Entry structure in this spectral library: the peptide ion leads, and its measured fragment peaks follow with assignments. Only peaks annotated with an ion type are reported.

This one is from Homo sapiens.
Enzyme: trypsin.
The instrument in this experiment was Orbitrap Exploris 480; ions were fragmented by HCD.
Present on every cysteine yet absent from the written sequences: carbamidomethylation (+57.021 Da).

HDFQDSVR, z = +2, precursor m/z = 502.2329
> m/z: 120.081, rel_int: 3, assignment: imm(F)
> m/z: 158.092, rel_int: 9, assignment: y1-NH3
> m/z: 175.119, rel_int: 31, assignment: y1
> m/z: 253.093, rel_int: 66, assignment: b2
> m/z: 361.220, rel_int: 26, assignment: y3
> m/z: 382.151, rel_int: 7, assignment: b3-H2O
> m/z: 400.162, rel_int: 5, assignment: b3
> m/z: 476.246, rel_int: 7, assignment: y4
> m/z: 493.228, rel_int: 21, assignment: parent-H2O 2+
> m/z: 604.305, rel_int: 16, assignment: y5
> m/z: 643.247, rel_int: 12, assignment: b5
> m/z: 730.281, rel_int: 4, assignment: b6
> m/z: 751.373, rel_int: 77, assignment: y6
> m/z: 849.375, rel_int: 4, assignment: y7-NH3
> m/z: 866.400, rel_int: 100, assignment: y7
Confidence: 0.99

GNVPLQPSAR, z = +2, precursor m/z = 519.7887
> m/z: 155.045, rel_int: 10, assignment: b2-NH3
> m/z: 172.072, rel_int: 40, assignment: b2
> m/z: 243.145, rel_int: 5, assignment: a3
> m/z: 271.140, rel_int: 10, assignment: b3
> m/z: 339.203, rel_int: 6, assignment: internal-PLQ
> m/z: 384.722, rel_int: 42, assignment: y7 2+
> m/z: 430.241, rel_int: 22, assignment: y4
> m/z: 558.300, rel_int: 13, assignment: y5
> m/z: 671.384, rel_int: 13, assignment: y6
> m/z: 768.436, rel_int: 100, assignment: y7
Confidence: 0.98